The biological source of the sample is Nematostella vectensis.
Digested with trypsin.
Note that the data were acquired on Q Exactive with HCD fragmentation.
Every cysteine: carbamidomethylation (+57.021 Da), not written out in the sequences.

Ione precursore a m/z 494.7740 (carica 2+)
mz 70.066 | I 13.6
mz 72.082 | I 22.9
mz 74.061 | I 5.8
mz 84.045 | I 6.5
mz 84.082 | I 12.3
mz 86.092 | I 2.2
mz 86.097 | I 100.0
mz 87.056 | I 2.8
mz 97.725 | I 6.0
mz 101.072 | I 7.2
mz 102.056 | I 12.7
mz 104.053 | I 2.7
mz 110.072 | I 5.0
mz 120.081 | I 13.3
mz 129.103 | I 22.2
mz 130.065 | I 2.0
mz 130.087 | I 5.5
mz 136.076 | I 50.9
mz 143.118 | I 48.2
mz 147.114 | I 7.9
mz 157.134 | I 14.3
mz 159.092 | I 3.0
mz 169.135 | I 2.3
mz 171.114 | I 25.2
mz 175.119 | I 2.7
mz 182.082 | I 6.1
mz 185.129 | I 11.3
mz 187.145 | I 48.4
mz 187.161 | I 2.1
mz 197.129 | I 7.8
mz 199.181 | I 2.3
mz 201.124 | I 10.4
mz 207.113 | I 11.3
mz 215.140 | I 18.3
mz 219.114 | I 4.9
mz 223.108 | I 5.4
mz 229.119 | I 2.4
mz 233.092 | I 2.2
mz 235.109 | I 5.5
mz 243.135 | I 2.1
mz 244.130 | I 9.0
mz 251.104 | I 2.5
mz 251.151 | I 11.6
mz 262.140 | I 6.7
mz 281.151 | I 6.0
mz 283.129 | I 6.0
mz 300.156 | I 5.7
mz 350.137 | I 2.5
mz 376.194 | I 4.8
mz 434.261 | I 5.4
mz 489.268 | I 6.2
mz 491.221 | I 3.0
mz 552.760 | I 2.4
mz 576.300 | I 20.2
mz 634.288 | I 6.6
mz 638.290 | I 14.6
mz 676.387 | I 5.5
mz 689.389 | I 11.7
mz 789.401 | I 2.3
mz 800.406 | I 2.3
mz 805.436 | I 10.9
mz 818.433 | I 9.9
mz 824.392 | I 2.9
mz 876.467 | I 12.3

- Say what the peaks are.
  immonium V = 72.082, immonium E-18 = 84.045, immonium K-17 = 84.082, immonium L/I = 86.097, immonium E = 102.056, y1-18 = 129.103, y1-17 = 130.087, a2 = 143.118, y1 = 147.114, b2 = 171.114, y2-18 = 244.130, y2 = 262.140, b3 = 300.156, y5 = 489.268, y6 = 576.300, y7 = 689.389, y8 = 818.433

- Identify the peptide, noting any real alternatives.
  1. GLELSGAVDK - 99%

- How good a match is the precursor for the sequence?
  Error +9.9 ppm vs. calculated m/z 494.7691.